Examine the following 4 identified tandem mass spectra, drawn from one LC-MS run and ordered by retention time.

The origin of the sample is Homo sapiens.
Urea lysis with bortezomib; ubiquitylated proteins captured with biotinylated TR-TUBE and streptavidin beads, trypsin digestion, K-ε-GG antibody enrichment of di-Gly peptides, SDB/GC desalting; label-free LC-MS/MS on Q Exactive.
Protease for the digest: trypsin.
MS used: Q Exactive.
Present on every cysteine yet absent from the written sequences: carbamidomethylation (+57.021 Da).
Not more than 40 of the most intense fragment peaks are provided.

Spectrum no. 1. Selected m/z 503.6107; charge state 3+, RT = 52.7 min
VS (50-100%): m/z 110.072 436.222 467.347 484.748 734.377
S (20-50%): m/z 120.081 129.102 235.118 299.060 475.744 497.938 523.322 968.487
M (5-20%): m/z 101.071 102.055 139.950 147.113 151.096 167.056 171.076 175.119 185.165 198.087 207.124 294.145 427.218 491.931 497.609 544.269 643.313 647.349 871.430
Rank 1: QSLVLPHSTK[GG]ER
Estimated confidence: 90%
Share of listed intensity explained: 69% | Organism: Homo sapiens
Peak annotations:
175.119,y1
647.349,y4
734.377,y5
871.430,y6
436.222,y6^2
968.487,y7
484.748,y7^2
427.218,y6-H2O^2
475.744,y7-H2O^2
198.087,b2-H2O
523.322,b5-H2O
101.071,a1
497.609,parent-H2O^3
497.938,parent-NH3^3
207.124,int(PH-CO)
235.118,int(PH)
102.055,imm(E)
110.072,imm(H)

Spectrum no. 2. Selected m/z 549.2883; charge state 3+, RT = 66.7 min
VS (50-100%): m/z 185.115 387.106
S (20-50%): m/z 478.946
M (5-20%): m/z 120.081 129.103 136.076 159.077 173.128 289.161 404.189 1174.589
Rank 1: GTITVSAQELK[GG]DNR
Estimated confidence: 90%
Share of listed intensity explained: 12% | Organism: Homo sapiens
Peak annotations:
289.161,y2
404.189,y3
1174.589,y9
159.077,b2

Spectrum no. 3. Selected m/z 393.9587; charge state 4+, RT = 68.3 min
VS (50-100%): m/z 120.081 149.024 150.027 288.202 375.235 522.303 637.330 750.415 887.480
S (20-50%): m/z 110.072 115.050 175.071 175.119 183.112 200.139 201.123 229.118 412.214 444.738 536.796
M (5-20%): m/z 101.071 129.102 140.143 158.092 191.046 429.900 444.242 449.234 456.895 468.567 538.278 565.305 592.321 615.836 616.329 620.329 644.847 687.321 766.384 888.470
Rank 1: LDSQK[GG]HIDFSLR
Estimated confidence: 99%
Share of listed intensity explained: 59% | Organism: Homo sapiens
Peak annotations:
175.119,y1
288.202,y2
375.235,y3
522.303,y4
637.330,y5
750.415,y6
887.480,y7
444.242,y7^2
565.305,y8^2
229.118,b2
158.092,y1-NH3
620.329,y9-H2O^2
201.123,a2
101.071,imm(Q)
110.072,imm(H)
120.081,imm(F)

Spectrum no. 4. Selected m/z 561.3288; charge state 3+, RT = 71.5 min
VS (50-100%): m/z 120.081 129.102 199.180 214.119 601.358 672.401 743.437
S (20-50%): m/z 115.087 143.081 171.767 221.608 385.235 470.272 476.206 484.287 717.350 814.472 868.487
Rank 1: LRVDK[GG]AAAAAAALQAK
Estimated confidence: 90%
Share of listed intensity explained: 52% | Organism: Homo sapiens
Peak annotations:
601.358,y6
672.401,y7
743.437,y8
814.472,y9
484.287,b4
868.487,b7
470.272,b8^2
129.102,y1-H2O
214.119,int(AAA)